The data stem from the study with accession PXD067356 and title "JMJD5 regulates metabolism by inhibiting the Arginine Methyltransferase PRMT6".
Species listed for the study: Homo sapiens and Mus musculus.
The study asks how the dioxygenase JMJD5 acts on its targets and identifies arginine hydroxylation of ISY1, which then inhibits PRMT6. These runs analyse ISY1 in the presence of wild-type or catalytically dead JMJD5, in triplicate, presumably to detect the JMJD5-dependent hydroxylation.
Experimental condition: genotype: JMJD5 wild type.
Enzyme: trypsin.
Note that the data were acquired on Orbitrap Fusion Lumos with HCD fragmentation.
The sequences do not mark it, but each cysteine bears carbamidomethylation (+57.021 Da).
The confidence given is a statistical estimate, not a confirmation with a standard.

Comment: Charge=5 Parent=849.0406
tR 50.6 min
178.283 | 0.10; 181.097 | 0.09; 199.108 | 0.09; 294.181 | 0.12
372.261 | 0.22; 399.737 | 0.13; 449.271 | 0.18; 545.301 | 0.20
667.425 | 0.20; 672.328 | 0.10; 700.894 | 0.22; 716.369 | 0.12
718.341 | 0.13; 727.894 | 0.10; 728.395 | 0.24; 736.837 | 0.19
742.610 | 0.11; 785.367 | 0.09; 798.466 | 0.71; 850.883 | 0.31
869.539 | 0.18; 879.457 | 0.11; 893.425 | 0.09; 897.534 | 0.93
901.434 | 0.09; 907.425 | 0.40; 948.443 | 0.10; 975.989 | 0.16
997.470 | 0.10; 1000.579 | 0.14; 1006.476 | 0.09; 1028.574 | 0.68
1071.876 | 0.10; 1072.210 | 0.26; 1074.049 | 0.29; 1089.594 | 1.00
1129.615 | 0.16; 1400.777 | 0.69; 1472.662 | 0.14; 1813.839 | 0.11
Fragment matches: 181.097 [internal PT-H2O], 199.108 [internal PT], 372.261 [y_3], 399.737 [b_8(2+)], 449.271 [b_9(2+)], 545.301 [y_10(2+)], 667.425 [b_7], 700.894 [y_13(2+)], 798.466 [b_8], 869.539 [a_9], 879.457 [y_8], 897.534 [b_9], 1000.579 [a_10], 1028.574 [b_10], 1071.876 [y_30(3+)], 1072.210 [y_30(3+) M+1], 1089.594 [y_10], 1400.777 [y_13]
Rank 1: LLRAGGVMVMPEGADTVSRPSPDYPMLPTIPLSAFSDPKK
P(correct): 0.60
Alternatives: none in contention
Neutral mass: 4240.167 Da